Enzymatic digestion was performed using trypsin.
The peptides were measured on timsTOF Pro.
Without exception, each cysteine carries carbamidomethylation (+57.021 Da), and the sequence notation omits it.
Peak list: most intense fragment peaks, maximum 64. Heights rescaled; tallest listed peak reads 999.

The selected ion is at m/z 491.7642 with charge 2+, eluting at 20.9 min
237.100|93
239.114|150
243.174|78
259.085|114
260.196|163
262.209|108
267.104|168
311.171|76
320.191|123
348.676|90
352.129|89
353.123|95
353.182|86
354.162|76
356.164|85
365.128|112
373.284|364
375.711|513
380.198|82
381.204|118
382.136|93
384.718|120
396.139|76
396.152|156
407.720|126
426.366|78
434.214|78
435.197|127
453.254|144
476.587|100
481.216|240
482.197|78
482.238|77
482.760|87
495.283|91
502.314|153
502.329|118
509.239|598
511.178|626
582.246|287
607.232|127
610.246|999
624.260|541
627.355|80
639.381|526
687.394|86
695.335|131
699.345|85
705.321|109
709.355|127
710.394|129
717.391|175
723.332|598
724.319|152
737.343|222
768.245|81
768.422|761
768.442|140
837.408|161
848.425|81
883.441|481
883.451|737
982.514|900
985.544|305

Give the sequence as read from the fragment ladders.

With a charge of 2+, the precursor at m/z 491.7642 amounts to 981.514 Da as a neutral molecule.

y series, read from the C-terminus, beginning at water plus a proton (19.018):
y2 260.196: +241.178 = a gap, perhaps K + L/I
y3 373.284: +113.088 = L/I
y4 502.329: +129.045 = tentatively E
y5 639.381: +137.052 = H
y6 768.422: +129.041 = E
y7 883.451: +115.029 = D
Whole peptide (MH+) minus the last y ion: 99.07 = V

b ions: N-terminus first, starting mass one proton (1.007):
b? 610.246: +609.239 = a gap, left open
b? 723.332: +113.086 = L/I
The whole peptide (MH+ - H2O) lies 241.18 above the last b ion, matching a gap, perhaps K + L/I

So far the sequence reads VDEH[gap 129.045]L[gap 241.178], with masses in place of the unread parts. L is written for L/I.

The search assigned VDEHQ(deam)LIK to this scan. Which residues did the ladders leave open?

Q(deam) accounts for the 129.045 gap (calc. 129.043).
IK accounts for the 241.178 gap (calc. 241.179).
Calculated mass 981.513 Da; observed 981.514 Da.

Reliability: firm, 98%
Matched peaks: 610.246: b5 | 982.514: precursor | 768.422: y6 | 883.451: y7 | 511.178: int(DEHQ(deam)) | 509.239: int(EHQ(deam)L) | 723.332: b6 | 639.381: y5 | 375.711: y6-H2O++ | 373.284: y3 | 260.196: y2 | 396.152: int(EHQ(deam)) | 695.335: a6 | 320.191: y5++ | 384.718: y6++ | 502.329: y4 | 705.321: b6-H2O | 382.136: int(DEH) | 482.760: precursor-H2O++ | 243.174: y2-NH3